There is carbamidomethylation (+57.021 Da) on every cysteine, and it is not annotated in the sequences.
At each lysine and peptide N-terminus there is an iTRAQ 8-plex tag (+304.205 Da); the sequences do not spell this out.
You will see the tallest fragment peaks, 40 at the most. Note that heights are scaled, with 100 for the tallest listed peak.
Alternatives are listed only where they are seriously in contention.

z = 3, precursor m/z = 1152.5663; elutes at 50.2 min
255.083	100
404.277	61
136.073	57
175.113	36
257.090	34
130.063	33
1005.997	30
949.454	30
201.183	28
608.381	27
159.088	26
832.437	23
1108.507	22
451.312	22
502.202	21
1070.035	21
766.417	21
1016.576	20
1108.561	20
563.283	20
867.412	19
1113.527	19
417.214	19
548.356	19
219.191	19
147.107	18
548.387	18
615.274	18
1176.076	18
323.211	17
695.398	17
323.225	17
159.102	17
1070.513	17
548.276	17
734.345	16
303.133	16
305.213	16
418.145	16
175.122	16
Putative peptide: LNLETVNM(ox)MTSTNFIDSERWLNVSSSF [55%]; or EEDAQLCSAVAIYGESNWQAVASVLERR [10%]
Annotation for the leading candidate:
255.083	100 [?]
404.277	61 [?]
136.073	57 [?]
175.113	36 [?]
257.090	34 [?]
130.063	33 [?]
1005.997	30 [?]
949.454	30 [?]
201.183	28 [?]
608.381	27 [?]
159.088	26 [?]
832.437	23 [?]
1108.507	22 [?]
451.312	22 [?]
502.202	21 [?]
1070.035	21 [?]
766.417	21 [?]
1016.576	20 [?]
1108.561	20 [?]
563.283	20 [?]
867.412	19 [?]
1113.527	19 [?]
417.214	19 [?]
548.356	19 [?]
219.191	19 [?]
147.107	18 [?]
548.387	18 [?]
615.274	18 [?]
1176.076	18 [?]
323.211	17 [?]
695.398	17 [?]
323.225	17 [?]
159.102	17 [?]
1070.513	17 [?]
548.276	17 [y(9)++]
734.345	16 [?]
303.133	16 [?]
305.213	16 [tag ion]
418.145	16 [?]
175.122	16 [?]

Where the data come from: Taxonomy: Arachis hypogaea. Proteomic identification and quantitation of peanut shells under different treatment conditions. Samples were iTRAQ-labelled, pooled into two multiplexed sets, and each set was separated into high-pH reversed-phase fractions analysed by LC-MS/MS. Sample details: run type: fraction series; material: shell; extract: high-pH reversed-phase peptide fraction; itraq channels: mixed treatment conditions. Proteins were subjected to digestion with trypsin. The spectra were recorded on TripleTOF 5600.